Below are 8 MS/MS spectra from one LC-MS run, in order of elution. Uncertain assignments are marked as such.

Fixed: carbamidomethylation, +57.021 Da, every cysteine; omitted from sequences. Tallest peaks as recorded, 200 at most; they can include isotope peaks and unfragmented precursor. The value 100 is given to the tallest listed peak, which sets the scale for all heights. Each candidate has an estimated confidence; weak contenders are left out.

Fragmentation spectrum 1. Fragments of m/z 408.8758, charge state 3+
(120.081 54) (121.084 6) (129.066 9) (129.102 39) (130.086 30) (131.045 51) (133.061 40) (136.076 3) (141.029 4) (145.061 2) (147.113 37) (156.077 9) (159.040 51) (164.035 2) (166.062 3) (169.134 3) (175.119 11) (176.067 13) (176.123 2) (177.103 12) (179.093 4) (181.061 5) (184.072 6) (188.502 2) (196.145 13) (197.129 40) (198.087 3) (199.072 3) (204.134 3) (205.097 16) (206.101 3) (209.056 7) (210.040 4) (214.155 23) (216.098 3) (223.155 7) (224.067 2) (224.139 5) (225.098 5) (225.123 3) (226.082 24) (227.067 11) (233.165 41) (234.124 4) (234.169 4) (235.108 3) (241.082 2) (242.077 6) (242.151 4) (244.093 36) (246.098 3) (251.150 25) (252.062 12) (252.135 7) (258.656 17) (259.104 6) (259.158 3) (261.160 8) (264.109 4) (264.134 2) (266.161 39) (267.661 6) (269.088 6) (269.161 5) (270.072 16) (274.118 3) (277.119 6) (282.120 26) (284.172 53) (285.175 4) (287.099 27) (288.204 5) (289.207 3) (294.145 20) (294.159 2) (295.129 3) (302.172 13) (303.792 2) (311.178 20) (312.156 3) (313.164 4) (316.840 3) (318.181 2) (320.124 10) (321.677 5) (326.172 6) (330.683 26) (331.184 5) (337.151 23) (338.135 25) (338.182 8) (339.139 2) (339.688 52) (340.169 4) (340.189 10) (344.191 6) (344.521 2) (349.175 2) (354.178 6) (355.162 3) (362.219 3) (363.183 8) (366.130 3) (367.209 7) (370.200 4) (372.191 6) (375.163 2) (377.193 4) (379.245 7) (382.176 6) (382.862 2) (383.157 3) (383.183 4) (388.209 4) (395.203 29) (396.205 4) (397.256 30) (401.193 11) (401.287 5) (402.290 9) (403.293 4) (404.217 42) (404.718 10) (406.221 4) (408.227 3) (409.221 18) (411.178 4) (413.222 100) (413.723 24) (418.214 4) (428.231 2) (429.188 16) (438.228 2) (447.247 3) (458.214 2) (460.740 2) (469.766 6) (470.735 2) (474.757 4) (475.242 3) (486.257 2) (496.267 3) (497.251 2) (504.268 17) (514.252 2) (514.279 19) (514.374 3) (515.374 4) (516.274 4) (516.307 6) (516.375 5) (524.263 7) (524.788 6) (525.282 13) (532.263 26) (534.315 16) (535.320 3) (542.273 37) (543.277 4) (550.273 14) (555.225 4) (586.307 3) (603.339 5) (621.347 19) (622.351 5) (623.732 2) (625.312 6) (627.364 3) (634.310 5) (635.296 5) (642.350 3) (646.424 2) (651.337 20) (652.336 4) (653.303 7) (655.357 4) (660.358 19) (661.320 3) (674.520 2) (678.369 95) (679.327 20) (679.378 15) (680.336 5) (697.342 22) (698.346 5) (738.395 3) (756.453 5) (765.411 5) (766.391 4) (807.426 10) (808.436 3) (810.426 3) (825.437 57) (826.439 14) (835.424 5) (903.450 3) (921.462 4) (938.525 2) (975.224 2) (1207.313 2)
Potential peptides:
  (carb)-DQIFGSHLHK, 99%
PTMs: carbamylation on the N-terminus | Precursor mass error: +0.7 ppm | Backbone bonds with an ion: 9 of 9 | Neutral mass: 1223.606 Da
Identified fragments:
147.113	y1
284.172	y2
397.256	y3
534.315	y4
267.661	y4 2+
621.347	y5
311.178	y5 2+
678.369	y6
339.688	y6 2+
825.437	y7
413.222	y7 2+
938.525	y8
469.766	y8 2+
159.040	b1
287.099	b2
129.102	y1-H2O
130.086	y1-NH3
266.161	y2-H2O
379.245	y3-H2O
516.307	y4-H2O
603.339	y5-H2O
302.172	y5-H2O 2+
660.358	y6-H2O
330.683	y6-H2O 2+
807.426	y7-H2O
404.217	y7-H2O 2+
524.788	y9-H2O 2+
525.282	y9-NH3 2+
269.088	b2-H2O
270.072	b2-NH3
382.176	b3-H2O
383.157	b3-NH3
131.045	a1
259.104	a2
372.191	a3
145.061	internal GS
177.103	internal FG-CO
205.097	internal FG
214.155	internal QI-CO
223.155	internal HL-CO
225.098	internal SH
233.165	internal IF-CO
242.151	internal QI
251.150	internal HL
261.160	internal IF
264.109	internal GSH-H2O
282.120	internal GSH
318.181	internal IFG
338.182	internal SHL
388.209	internal HLH
395.203	internal GSHL
429.188	internal FGSH
475.242	internal SHLH
120.081	imm. F
121.084	imm. F 13C
206.101	internal FG 13C
234.169	internal IF-CO 13C
285.175	y2 13C
331.184	y6-H2O 2+ 13C
340.189	y6 2+ 13C
396.205	internal GSHL 13C
404.718	y7-H2O 2+ 13C
413.723	y7 2+ 13C
535.320	y4 13C
622.351	y5 13C
679.378	y6 13C
808.436	y7-H2O 13C
826.439	y7 13C

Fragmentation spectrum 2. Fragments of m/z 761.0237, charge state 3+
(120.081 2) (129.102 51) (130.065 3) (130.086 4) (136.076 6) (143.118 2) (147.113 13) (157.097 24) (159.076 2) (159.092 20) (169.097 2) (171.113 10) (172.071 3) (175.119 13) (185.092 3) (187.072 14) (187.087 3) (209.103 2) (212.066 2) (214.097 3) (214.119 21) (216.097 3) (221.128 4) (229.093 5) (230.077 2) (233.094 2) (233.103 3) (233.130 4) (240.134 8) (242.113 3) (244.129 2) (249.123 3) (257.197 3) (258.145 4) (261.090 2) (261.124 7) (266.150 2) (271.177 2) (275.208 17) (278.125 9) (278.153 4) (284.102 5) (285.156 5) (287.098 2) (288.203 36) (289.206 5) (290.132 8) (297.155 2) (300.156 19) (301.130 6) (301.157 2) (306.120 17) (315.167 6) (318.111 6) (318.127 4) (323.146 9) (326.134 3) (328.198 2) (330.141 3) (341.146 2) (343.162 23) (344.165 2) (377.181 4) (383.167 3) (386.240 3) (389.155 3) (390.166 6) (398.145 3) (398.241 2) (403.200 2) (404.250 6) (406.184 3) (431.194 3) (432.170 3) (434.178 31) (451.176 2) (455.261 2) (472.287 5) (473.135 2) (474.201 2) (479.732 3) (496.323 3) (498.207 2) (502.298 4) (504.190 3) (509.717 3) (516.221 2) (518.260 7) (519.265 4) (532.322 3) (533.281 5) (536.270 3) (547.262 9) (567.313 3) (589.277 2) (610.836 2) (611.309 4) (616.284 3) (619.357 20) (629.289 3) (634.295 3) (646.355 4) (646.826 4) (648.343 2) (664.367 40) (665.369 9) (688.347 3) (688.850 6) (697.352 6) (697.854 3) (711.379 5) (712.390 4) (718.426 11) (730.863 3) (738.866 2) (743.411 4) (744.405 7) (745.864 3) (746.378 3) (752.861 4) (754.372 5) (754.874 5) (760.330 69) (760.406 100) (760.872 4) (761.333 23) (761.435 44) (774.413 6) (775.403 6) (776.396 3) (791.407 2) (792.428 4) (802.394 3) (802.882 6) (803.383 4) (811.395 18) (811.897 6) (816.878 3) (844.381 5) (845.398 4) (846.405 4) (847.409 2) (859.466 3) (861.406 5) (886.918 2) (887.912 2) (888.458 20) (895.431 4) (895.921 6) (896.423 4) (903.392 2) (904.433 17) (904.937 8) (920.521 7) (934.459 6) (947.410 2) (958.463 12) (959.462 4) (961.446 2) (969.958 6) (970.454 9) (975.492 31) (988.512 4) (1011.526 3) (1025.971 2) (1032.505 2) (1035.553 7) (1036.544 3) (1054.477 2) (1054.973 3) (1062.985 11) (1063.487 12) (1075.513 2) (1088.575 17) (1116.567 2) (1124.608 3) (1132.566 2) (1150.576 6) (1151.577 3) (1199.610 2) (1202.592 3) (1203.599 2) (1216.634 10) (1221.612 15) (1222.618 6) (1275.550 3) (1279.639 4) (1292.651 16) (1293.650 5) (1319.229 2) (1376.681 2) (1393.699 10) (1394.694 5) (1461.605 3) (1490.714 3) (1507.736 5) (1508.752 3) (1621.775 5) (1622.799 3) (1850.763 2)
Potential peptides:
  (carb)-LGEMWNNTAADDKQPYEKK, 99%
PTMs: carbamylation on the N-terminus | Precursor mass error: +0.5 ppm | Backbone bonds with an ion: 18 of 18 | Neutral mass: 2280.049 Da
Identified fragments:
147.113	y1
275.208	y2
404.250	y3
567.313	y4
664.367	y5
792.428	y6
920.521	y7
1035.553	y8
1150.576	y9
1221.612	y10
611.309	y10 2+
1292.651	y11
646.826	y11 2+
1393.699	y12
697.352	y12 2+
1507.736	y13
754.372	y13 2+
1621.775	y14
811.395	y14 2+
904.433	y15 2+
969.958	y16 2+
1062.985	y18 2+
157.097	b1
214.119	b2
343.162	b3
474.201	b4
130.086	y1-NH3
257.197	y2-H2O
386.240	y3-H2O
646.355	y5-H2O
774.413	y6-H2O
775.403	y6-NH3
1132.566	y9-H2O
1376.681	y12-NH3
688.347	y12-H2O 2+
1490.714	y13-NH3
745.864	y13-NH3 2+
802.394	y14-H2O 2+
802.882	y14-NH3 2+
895.431	y15-H2O 2+
895.921	y15-NH3 2+
961.446	y16-NH3 2+
1025.971	y17-NH3 2+
1054.477	y18-NH3 2+
129.102	a1
315.167	a3
159.076	internal GE-CO
187.072	internal GE
216.097	internal NT
229.093	internal NN
233.094	internal EM-CO
233.130	internal PY-CO
240.134	internal EK-H2O
244.129	internal DK
258.145	internal EK
261.090	internal EM
261.124	internal PY
290.132	internal MW-CO
301.130	internal WN
318.111	internal GEM
318.127	internal MW
330.141	internal NNT
390.166	internal PYE
432.170	internal MWN
504.190	internal GEMW
516.221	internal WNNT
518.260	internal PYEK
136.076	imm. Y
159.092	imm. W
344.165	b3 13C
519.265	internal PYEK 13C
665.369	y5 13C
697.854	y12 2+ 13C
754.874	y13 2+ 13C
803.383	y14-NH3 2+ 13C
811.897	y14 2+ 13C
896.423	y15-NH3 2+ 13C
904.937	y15 2+ 13C
970.454	y16 2+ 13C
1054.973	y18-NH3 2+ 13C
1063.487	y18 2+ 13C
1151.577	y9 13C
1222.618	y10 13C
1293.650	y11 13C
1394.694	y12 13C
1508.752	y13 13C

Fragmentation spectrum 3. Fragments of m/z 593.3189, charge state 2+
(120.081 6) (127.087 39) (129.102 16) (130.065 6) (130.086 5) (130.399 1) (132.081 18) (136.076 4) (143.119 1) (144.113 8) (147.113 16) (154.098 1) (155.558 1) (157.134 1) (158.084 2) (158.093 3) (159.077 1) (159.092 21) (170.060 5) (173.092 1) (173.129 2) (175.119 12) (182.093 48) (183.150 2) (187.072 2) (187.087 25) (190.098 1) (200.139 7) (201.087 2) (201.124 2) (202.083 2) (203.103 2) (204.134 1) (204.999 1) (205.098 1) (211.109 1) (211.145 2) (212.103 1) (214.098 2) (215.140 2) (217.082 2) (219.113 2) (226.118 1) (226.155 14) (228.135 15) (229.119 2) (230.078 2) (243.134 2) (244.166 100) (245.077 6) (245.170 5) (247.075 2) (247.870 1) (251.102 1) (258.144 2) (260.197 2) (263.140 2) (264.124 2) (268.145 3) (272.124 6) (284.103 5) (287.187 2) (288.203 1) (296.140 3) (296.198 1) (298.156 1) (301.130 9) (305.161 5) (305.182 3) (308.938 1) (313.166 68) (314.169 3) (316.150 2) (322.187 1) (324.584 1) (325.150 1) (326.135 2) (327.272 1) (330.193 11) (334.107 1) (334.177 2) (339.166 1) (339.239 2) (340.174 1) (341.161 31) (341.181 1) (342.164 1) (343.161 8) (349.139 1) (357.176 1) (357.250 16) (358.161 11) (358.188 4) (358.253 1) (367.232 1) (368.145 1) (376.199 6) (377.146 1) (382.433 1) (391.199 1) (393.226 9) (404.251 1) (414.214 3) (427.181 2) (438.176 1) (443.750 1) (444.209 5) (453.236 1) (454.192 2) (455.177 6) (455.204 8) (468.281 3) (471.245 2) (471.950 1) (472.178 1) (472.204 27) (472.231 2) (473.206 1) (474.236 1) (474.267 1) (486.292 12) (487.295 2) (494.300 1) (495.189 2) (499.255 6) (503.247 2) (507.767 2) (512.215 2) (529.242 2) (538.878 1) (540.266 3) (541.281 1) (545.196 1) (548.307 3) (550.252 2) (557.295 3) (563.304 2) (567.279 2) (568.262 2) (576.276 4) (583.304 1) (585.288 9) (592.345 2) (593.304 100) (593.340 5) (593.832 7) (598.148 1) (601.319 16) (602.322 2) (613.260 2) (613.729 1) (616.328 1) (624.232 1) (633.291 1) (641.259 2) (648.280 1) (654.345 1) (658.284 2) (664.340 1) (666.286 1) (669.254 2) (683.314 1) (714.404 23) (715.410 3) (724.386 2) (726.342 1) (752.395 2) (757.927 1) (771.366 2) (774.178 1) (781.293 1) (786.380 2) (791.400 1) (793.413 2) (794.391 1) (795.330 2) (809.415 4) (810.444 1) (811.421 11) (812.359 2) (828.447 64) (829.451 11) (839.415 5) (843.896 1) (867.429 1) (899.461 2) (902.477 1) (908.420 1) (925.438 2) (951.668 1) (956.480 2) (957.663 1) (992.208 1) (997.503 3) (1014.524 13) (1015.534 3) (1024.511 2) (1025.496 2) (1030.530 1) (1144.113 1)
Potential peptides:
  (carb)-KWNLDELPK, 95%
  K(carb)WNLDELPK, 5%
PTMs: carbamylation on the N-terminus | Precursor mass error: +3.6 ppm | Backbone bonds with an ion: 8 of 8 | Neutral mass: 1184.623 Da
Identified fragments (best match):
147.113	y1
244.166	y2
357.250	y3
486.292	y4
601.319	y5
714.404	y6
828.447	y7
1014.524	y8
507.767	y8 2+
358.188	b2
472.231	b3
129.102	y1-H2O
130.086	y1-NH3
226.155	y2-H2O
339.239	y3-H2O
468.281	y4-H2O
583.304	y5-H2O
811.421	y7-NH3
997.503	y8-NH3
499.255	y8-NH3 2+
340.174	b2-H2O
341.161	b2-NH3
455.204	b3-NH3
683.314	b5-NH3
812.359	b6-NH3
925.438	b7-NH3
144.113	a1
330.193	a2
183.150	internal LP-CO
200.139	internal NL-CO
201.124	internal LD-CO
211.145	internal LP
215.140	internal EL-CO
217.082	internal DE-CO
228.135	internal NL
229.119	internal LD
243.134	internal EL
245.077	internal DE
301.130	internal WN
343.161	internal NLD
358.161	internal LDE
414.214	internal WNL
471.245	internal LDEL
472.204	internal NLDE
529.242	internal WNLD
159.092	imm. W
245.170	y2 13C
342.164	b2-NH3 13C
358.253	y3 13C
473.206	internal NLDE 13C
487.295	y4 13C
602.322	y5 13C
715.410	y6 13C
829.451	y7 13C
1015.534	y8 13C

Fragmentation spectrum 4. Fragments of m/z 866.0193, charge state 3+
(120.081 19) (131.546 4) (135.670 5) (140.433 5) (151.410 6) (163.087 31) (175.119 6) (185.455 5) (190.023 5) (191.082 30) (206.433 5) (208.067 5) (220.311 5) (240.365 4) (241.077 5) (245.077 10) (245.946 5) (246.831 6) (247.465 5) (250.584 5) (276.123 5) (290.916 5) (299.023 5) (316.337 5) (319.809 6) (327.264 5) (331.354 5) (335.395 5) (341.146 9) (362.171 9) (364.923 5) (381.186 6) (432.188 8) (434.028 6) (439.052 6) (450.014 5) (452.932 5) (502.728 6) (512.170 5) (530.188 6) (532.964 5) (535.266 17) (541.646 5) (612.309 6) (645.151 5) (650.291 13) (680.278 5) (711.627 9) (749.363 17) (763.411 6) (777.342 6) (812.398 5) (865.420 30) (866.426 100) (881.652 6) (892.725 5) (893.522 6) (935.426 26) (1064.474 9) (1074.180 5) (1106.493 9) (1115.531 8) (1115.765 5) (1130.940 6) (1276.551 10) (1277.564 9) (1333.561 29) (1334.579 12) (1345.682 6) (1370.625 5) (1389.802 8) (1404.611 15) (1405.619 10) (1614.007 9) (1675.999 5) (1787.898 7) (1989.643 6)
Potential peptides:
  (carb)-FVDEEDGGDGQAGPDEGEVDSCLR, 90%
PTMs: carbamylation on the N-terminus | Precursor mass error: +2.2 ppm | Backbone bonds with an ion: 10 of 23 | Neutral mass: 2595.036 Da
Identified fragments:
175.119	y1
535.266	y4
650.291	y5
749.363	y6
935.426	y8
1064.474	y9
1276.551	y11
1333.561	y12
1404.611	y13
191.082	b1
163.087	a1
341.146	internal AGPD
120.081	imm. F
1277.564	y11 13C
1405.619	y13 13C

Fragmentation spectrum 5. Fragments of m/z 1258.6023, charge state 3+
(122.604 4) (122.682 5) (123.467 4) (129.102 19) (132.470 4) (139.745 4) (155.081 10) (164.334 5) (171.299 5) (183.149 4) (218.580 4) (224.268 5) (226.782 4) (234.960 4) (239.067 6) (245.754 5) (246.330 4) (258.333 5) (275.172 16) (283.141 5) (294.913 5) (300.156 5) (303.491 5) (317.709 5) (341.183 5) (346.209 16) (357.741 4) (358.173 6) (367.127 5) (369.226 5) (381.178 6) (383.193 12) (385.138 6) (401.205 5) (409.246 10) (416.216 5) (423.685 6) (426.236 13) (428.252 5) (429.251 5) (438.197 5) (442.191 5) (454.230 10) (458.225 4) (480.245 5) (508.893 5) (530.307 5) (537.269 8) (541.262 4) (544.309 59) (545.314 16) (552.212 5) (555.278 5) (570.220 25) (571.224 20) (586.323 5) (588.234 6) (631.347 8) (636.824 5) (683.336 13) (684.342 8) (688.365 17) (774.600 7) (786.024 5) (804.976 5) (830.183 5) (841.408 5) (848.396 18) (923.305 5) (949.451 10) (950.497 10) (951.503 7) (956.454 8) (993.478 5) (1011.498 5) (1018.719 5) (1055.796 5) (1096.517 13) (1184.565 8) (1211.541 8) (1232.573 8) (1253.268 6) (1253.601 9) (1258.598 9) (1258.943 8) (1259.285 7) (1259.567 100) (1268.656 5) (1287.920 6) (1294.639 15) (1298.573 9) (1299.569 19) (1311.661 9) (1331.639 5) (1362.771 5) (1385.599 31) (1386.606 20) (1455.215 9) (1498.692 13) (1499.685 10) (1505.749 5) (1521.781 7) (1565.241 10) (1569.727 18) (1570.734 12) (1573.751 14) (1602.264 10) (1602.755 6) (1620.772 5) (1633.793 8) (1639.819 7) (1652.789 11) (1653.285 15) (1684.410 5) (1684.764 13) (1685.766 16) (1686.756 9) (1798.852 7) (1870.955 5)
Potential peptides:
  (carb)-KEGITGPPADSSKPIGPDDAIDALSSDFTCGSPTAAGK, 80%
  KEGITGPPADSSK(carb)PIGPDDAIDALSSDFTCGSPTAAGK, 10%
Neutral mass: 3772.785 Da
Identified fragments (best match):
275.172	y3
346.209	y4
544.309	y6
631.347	y7
688.365	y8
848.396	y9
949.451	y10
1211.541	y12
1298.573	y13
1385.599	y14
1498.692	y15
1569.727	y16
358.173	b3
1311.661	b13
129.102	y1-H2O
283.141	b2-H2O
454.230	b4-NH3
555.278	b5-NH3
1294.639	b13-NH3
1258.598	precursor 3+
300.156	internal EGI
341.183	internal PTAA
381.178	internal PPAD
383.193	internal IGPD
385.138	internal GPDD
401.205	internal EGIT
480.245	internal PIGPD
545.314	y6 13C
1258.943	precursor 3+ 13C
1259.285	precursor 3+ 13C2
1386.606	y14 13C
1499.685	y15 13C
1570.734	y16 13C

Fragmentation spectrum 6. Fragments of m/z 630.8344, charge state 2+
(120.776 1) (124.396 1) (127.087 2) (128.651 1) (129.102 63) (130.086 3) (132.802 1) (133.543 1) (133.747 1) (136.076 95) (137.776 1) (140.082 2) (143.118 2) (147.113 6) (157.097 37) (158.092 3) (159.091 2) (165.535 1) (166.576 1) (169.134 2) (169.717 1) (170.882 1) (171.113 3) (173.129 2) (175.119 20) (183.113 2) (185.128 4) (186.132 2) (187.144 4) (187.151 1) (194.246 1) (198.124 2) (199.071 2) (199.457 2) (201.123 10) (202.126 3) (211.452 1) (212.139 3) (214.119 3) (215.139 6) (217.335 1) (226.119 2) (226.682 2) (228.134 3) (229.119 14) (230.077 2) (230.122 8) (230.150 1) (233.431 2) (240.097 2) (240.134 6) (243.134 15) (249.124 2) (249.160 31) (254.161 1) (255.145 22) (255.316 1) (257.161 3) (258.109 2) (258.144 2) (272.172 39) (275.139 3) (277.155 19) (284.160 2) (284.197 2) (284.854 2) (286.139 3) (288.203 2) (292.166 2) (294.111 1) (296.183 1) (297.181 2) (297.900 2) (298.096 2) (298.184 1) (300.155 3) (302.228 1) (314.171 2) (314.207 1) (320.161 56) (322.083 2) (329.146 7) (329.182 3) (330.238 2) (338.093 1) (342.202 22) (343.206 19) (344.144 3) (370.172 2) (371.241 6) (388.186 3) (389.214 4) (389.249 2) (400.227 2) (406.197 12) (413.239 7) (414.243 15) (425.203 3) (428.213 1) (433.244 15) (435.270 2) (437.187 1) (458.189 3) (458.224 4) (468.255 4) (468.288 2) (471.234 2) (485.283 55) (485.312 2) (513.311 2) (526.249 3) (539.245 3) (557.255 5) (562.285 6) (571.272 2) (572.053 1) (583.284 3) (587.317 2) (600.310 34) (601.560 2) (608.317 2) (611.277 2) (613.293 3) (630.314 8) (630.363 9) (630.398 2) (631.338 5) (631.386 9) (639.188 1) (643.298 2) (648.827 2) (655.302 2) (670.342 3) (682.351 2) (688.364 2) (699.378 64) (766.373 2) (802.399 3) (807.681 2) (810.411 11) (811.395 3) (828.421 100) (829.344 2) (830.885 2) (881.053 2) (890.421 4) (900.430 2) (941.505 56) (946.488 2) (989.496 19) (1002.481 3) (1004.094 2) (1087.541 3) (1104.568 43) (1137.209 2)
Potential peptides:
  (carb)-IYLEVDNVPR, 99%
PTMs: carbamylation on the N-terminus | Precursor mass error: +2.6 ppm | Backbone bonds with an ion: 9 of 9 | Neutral mass: 1259.654 Da
Identified fragments:
175.119	y1
272.172	y2
371.241	y3
485.283	y4
600.310	y5
699.378	y6
828.421	y7
941.505	y8
1104.568	y9
157.097	b1
320.161	b2
433.244	b3
562.285	b4
890.421	b7
989.496	b8
158.092	y1-NH3
254.161	y2-H2O
255.145	y2-NH3
468.255	y4-NH3
583.284	y5-NH3
682.351	y6-NH3
810.411	y7-H2O
811.395	y7-NH3
406.197	y7-NH3 2+
1087.541	y9-NH3
129.102	a1
292.166	a2
201.123	internal EV-CO
214.119	internal NV
215.139	internal LE-CO
229.119	internal EV
230.077	internal DN
243.134	internal LE
249.160	internal YL-CO
277.155	internal YL
329.146	internal VDN
342.202	internal LEV
344.144	internal EVD
428.213	internal VDNV
458.189	internal EVDN
136.076	imm. Y
202.126	internal EV-CO 13C

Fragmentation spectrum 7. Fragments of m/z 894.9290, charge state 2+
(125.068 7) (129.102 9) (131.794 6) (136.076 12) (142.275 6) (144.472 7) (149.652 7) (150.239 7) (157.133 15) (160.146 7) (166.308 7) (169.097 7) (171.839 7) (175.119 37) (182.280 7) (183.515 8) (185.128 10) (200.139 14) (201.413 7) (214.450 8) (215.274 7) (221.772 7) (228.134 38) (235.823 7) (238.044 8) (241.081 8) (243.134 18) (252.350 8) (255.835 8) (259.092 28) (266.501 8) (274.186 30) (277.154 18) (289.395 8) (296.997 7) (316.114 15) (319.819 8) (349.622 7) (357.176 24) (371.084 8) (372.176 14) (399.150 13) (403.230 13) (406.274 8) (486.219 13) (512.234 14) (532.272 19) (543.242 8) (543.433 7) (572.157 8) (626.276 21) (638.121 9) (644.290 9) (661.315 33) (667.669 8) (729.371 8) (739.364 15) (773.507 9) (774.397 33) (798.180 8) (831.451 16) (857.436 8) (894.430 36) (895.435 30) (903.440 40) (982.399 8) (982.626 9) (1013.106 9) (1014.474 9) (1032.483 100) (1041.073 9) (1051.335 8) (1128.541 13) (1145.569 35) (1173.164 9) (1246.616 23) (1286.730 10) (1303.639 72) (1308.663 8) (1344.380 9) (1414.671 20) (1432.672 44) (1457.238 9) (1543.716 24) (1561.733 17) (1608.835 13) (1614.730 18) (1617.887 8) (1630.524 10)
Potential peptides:
  (carb)-AIEEGTLEEIEEEVR, 99%
PTMs: carbamylation on the N-terminus | Precursor mass error: +0.5 ppm | Backbone bonds with an ion: 13 of 14 | Neutral mass: 1787.843 Da
Identified fragments:
175.119	y1
274.186	y2
403.230	y3
532.272	y4
661.315	y5
774.397	y6
903.440	y7
1032.483	y8
1145.569	y9
1246.616	y10
1303.639	y11
1432.672	y12
1561.733	y13
228.134	b2
357.176	b3
486.219	b4
543.242	b5
644.290	b6
1128.541	b10
1614.730	b14
1014.474	y8-H2O
1414.671	y12-H2O
1543.716	y13-H2O
626.276	b6-H2O
739.364	b7-H2O
200.139	a2
241.081	internal EE-H2O
243.134	internal IE
259.092	internal EE
316.114	internal EEG
372.176	internal IEE

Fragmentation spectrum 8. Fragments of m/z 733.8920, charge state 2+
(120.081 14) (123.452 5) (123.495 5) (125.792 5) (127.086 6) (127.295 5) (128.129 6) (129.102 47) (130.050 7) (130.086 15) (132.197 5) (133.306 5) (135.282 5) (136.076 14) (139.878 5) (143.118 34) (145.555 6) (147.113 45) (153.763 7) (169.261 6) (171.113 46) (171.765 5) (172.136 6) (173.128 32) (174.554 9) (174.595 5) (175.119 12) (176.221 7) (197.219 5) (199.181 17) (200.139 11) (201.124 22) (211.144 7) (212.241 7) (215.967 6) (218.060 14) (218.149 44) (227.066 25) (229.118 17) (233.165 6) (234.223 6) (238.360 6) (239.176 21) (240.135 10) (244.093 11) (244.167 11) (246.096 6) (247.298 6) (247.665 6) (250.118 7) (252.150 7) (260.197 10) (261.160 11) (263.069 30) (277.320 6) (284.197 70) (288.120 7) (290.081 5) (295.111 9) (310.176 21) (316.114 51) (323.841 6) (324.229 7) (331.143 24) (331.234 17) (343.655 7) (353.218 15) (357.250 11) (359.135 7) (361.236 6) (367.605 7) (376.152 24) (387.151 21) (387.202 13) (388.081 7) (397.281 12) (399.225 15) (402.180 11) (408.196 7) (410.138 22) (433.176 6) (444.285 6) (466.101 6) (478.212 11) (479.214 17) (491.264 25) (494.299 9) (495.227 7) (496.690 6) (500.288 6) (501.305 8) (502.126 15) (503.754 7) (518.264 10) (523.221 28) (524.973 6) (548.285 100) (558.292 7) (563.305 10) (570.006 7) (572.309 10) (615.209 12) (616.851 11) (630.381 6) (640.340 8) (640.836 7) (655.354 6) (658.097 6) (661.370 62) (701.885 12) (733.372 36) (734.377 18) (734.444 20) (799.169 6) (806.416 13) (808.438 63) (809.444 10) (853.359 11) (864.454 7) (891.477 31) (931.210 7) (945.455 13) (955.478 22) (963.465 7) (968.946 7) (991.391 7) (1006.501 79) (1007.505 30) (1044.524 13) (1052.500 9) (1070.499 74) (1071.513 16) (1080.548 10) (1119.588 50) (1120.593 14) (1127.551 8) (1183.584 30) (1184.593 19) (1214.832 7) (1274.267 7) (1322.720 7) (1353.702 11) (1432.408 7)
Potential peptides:
  LGILDM(ox)FLGCIAK, 99%
PTMs: oxidation on M6 | Precursor mass error: +1.5 ppm | Backbone bonds with an ion: 12 of 12 | Neutral mass: 1465.769 Da
Identified fragments:
147.113	y1
218.149	y2
331.234	y3
491.264	y4
548.285	y5
661.370	y6
808.438	y7
955.478	y8
1070.499	y9
1183.584	y10
1353.702	y12
171.113	b2
284.197	b3
397.281	b4
806.416	b7
129.102	y1-H2O
130.086	y1-NH3
200.139	y2-H2O
201.124	y2-NH3
891.477	y8-CH4SO
1006.501	y9-CH4SO
1119.588	y10-CH4SO
494.299	b5-H2O
143.118	a2
331.143	internal LGC
376.152	internal LDM(ox)
399.225	internal GILD
402.180	internal GCIA
408.196	internal M(ox)FL
410.138	internal DM(ox)F
478.212	internal FLGC
523.221	internal LDM(ox)F
120.081	imm. F
809.444	y7 13C
1007.505	y9-CH4SO 13C
1120.593	y10-CH4SO 13C
1184.593	y10 13C

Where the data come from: The sample under study is from Homo sapiens. Conditions of this sample: clinical group: histologically normal; time: adult; material: CD4+ T cells; extract: basic reversed-phase peptide fractionation; method: basic reversed-phase fractionation, LTQ Orbitrap Elite; fraction: 05. Proteins were subjected to digestion with trypsin. Ion dissociation was performed by HCD.